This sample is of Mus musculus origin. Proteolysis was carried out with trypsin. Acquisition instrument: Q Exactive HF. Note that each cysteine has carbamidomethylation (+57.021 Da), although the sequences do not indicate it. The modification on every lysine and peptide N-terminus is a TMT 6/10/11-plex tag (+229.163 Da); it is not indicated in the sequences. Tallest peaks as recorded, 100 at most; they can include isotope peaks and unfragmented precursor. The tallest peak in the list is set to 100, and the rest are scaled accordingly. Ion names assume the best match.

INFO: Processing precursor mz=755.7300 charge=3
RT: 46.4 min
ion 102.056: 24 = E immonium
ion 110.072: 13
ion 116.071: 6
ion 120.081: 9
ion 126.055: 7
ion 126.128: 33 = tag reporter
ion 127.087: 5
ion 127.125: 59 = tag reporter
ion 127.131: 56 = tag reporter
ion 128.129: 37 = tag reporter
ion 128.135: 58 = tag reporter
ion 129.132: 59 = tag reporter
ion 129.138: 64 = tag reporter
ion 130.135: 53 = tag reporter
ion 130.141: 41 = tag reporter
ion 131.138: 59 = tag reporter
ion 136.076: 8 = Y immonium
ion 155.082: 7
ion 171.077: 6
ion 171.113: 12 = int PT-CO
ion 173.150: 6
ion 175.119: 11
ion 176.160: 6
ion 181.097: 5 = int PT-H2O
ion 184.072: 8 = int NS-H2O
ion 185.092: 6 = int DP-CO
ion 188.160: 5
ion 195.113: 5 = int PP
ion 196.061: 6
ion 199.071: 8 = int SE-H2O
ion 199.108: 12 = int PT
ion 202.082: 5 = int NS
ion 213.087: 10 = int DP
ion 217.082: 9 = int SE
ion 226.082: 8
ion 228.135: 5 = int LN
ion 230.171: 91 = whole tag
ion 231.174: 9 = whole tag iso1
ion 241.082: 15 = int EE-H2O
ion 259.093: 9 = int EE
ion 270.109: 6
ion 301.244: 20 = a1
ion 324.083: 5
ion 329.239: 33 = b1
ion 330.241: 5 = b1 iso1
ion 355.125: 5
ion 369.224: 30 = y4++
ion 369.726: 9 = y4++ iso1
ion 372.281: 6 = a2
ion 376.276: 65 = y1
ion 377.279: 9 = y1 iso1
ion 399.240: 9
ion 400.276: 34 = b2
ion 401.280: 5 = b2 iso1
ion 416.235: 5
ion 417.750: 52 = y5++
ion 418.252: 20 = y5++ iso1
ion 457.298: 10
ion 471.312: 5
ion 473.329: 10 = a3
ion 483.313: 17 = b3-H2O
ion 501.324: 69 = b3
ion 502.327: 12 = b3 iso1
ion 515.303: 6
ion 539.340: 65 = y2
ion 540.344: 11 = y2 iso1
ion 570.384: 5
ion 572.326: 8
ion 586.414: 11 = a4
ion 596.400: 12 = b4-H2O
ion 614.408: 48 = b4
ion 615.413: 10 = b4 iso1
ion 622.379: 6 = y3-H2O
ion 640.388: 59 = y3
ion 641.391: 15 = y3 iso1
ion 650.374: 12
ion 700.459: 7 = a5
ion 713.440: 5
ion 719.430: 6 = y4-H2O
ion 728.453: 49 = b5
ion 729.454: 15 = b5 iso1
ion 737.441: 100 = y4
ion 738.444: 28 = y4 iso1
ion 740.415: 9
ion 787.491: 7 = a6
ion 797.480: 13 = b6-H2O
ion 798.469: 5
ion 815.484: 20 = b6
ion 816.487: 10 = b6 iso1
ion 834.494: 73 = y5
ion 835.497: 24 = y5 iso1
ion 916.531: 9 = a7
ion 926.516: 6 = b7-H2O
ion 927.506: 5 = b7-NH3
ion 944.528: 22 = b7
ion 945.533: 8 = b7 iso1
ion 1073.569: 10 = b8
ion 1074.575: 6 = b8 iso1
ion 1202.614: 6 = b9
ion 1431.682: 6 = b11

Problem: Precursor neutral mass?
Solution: 2264.168 Da, which is the difference m/z − 1.00728 multiplied by 3.

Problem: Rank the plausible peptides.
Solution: VATLNSEEENDPPTYK [99%]

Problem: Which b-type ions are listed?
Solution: b1, b2, b3, b4, b5, b6, b7, b8, b9 and b11.